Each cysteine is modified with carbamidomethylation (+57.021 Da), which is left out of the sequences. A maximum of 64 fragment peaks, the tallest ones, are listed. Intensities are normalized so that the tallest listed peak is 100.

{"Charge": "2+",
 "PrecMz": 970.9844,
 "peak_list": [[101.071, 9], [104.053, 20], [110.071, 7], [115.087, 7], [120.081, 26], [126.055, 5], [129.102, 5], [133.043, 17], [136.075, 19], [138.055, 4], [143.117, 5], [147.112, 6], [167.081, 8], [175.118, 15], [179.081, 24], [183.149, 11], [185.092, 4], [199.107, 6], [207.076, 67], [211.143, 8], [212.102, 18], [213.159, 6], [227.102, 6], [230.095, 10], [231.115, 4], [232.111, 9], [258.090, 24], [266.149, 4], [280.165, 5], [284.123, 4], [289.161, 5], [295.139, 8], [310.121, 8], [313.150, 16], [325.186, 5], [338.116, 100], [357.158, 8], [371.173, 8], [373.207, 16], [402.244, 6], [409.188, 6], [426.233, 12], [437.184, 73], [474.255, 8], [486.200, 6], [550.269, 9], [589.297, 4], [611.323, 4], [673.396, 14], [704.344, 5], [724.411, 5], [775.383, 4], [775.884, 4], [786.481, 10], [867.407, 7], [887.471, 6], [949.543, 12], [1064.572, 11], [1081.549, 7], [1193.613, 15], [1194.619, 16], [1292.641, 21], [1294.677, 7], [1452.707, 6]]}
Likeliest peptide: [Carbamyl]-YMVLVPSQLYTETPEK
Confidence in the match: very likely, 90%
Molecular formula: C88H137N19O28S | Precursor error: -3.0 ppm | Explained intensity: 59% | Backbone bonds with an ion: 10 of 15 | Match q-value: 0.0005 | Measured neutral mass: 1939.954 Da | Stretches of unproven order: P6-L9, T11-E12, P14-E15
Ion assignments: 338.116 b2, 437.184 b3, 207.076 b1, 179.081 a1, 1292.641 y11, 104.053 immonium M, 136.075 immonium Y, 373.207 y3, 313.150 int(PSQ), 426.233 int(PSQL), 550.269 b4, 101.071 immonium Q, 167.081 int(PS-18), 310.121 a2, 295.139 int(PSQ-18), 474.255 y4, 867.407 y7, 147.112 y1, 213.159 int(VL), 199.107 int(TP), 409.188 a3, 227.102 int(PE), 704.344 y6, 129.102 y1-18, 185.092 int(PS), 231.115 int(MV), 589.297 int(PSQLY)

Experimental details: The sample derives from Rattus norvegicus. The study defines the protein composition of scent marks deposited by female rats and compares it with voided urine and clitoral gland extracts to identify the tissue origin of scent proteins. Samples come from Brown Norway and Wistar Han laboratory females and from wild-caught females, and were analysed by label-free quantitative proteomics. Sample details: method: nanoLC-MS/MS, data-dependent acquisition, label-free. Peptides were generated by digestion with trypsin.